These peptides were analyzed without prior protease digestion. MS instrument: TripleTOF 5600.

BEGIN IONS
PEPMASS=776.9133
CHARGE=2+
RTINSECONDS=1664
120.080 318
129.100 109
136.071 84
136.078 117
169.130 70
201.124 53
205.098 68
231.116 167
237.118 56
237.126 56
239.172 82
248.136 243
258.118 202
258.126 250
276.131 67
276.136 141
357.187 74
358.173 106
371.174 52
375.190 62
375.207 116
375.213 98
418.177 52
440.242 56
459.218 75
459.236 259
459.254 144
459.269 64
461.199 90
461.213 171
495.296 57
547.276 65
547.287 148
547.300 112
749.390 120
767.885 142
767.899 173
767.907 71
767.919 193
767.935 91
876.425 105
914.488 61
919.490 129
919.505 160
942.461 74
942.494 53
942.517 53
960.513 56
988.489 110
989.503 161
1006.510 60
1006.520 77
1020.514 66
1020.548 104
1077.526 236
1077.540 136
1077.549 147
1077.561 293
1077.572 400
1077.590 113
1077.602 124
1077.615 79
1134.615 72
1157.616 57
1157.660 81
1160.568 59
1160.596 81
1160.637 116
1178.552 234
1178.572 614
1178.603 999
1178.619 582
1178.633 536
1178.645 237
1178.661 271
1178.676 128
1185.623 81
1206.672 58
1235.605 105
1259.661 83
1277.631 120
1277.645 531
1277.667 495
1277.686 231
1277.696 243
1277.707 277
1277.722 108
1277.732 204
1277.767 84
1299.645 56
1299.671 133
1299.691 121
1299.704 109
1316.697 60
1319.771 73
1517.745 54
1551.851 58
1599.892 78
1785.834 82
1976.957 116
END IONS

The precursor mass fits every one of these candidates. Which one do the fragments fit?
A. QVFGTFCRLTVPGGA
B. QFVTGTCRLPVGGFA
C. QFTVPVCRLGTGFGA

Option B.

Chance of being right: 0.99
Peak assignments: y2 at 237.126 | y6 at 547.287 | y9 at 919.490 | y10 at 1020.514 | y11 at 1077.549 | y12 at 1178.603 | y13 at 1277.667 | b2 at 276.136 | b3 at 375.207 | b9 at 1006.510 | b12 at 1259.661 | b13 at 1316.697 | y12-18 at 1160.596 | b2-18 at 258.126 | b3-18 at 357.187 | b3-17 at 358.173 | b4-17 at 459.218 | b8-17 at 876.425 | b9-18 at 988.489 | b9-17 at 989.503 | b11-17 at 1185.623 | b13-17 at 1299.645 | a2 at 248.136 | parent-18^2+ at 767.899 | imm(F) at 120.080